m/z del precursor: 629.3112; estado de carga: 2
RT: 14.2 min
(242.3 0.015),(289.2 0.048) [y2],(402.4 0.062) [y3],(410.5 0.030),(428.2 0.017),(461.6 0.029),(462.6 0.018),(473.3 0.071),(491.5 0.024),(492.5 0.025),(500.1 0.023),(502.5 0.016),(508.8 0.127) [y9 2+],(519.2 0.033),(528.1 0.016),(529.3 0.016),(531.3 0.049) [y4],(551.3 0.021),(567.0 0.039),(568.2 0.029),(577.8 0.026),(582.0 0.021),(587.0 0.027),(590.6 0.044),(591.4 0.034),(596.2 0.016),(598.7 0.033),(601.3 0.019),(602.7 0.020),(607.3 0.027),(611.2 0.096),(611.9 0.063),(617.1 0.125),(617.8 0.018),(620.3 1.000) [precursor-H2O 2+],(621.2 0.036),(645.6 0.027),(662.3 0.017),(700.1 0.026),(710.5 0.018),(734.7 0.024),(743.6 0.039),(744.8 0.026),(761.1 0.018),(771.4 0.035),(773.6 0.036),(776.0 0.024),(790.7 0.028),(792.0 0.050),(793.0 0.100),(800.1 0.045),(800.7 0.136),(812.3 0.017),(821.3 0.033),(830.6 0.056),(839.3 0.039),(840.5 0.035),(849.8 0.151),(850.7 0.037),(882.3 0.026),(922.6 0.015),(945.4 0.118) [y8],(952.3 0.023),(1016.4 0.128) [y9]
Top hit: QIADGQNEINR [99%]
Mods: none
Chemical formula: C50H84N18O20
Theoretical neutral mass: 1256.6109 Da
Intensity explained: 42%
Backbone bonds with an ion: 5 of 10
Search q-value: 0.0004
Source protein: V-type ATP synthase subunit I (CLNEO_23330, A0A136WDI5)
Neutral mass: 1256.608 Da
Order not shown by the fragments: Q1-I2, D4-N7, N10-R11

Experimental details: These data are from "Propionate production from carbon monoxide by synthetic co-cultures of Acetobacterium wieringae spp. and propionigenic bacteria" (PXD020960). The study's record names Acetobacterium wieringae and Anaerotignum neopropionicum DSM 3847. Conditions of this sample: strain: Acetobacterium wieringae strain JM + Anaerotignum neopropionicum DSM 3847; material: cell pellet; treatment: carbon monoxide with 20 mM acetate; medium: basal medium with 1 mM formate, 0.1 g/L yeast extract, 20 mM acetate, CO/N2/CO2 (50:30:20) headspace; time: day 15; extract: SDS lysate, in-gel trypsin digest; fraction: gel slice 1. Digestion was done with trypsin. Spectra from LTQ Orbitrap, fragmentation method CID. MS2 resolution: low (0.5 m/z tolerance).